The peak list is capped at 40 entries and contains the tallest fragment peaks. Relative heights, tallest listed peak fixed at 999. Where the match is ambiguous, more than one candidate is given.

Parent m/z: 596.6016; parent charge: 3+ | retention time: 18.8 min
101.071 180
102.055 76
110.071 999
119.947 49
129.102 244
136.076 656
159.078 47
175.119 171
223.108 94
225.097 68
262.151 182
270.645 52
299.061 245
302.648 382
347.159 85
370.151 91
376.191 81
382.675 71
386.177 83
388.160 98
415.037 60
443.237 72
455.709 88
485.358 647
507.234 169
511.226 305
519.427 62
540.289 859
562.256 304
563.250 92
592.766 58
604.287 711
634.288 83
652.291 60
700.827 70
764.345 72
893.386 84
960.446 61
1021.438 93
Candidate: YSHPAHAEQYPGGM[Oxidation]AR, probability 0.70 or YSHPAHAEQYP[Oxidation]GGMAR, probability 0.30
Too few site-determining ions to place the modification firmly.
From protein: Forkhead box protein C1 (FOXC1, Q12948) | Taxon: Homo sapiens | Neutral mass: 1786.783 Da
Peaks accounted for (first sequence): 175.119 y1 +R, 507.234 y5, 604.287 y6 +P, 302.648 y6^2+, 652.291 y12^2+, 700.827 y13^2+ +P, 388.160 b3 +YSH, 347.159 b6^2+ +PAH, 764.345 b7 +A, 382.675 b7^2+, 893.386 b8 +E, 1021.438 b9 +Q, 511.226 b9^2+, 592.766 b10^2+ +Y, 443.237 y5-CH4SO, 540.289 y6-CH4SO, 960.446 y9-CH4SO, 370.151 b3-H2O, 223.108 a2, 225.097 SH internal, 634.288 PAHAEQ internal, 101.071 imm Q, 102.055 imm E, 110.071 imm H, 136.076 imm Y

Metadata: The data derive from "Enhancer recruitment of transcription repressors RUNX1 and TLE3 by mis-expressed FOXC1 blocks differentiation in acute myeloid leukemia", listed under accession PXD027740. The material is from Homo sapiens. The study asks how mis-expressed FOXC1 blocks monocyte/macrophage differentiation in acute myeloid leukemia. RIME (rapid immunoprecipitation mass spectrometry of endogenous protein) with a FOXC1 antibody versus an IgG isotype control was used to identify FOXC1 chromatin-associated interaction partners in the Fujioka AML cell line and in primary AML cells. The sample: clinical group: acute myeloid leukemia; treatment: FOXC1 antibody pull-down; extract: RIME immunoprecipitate. Proteins were cut into peptides with trypsin. The measurements used Q Exactive as the mass spectrometer and HCD for fragmentation.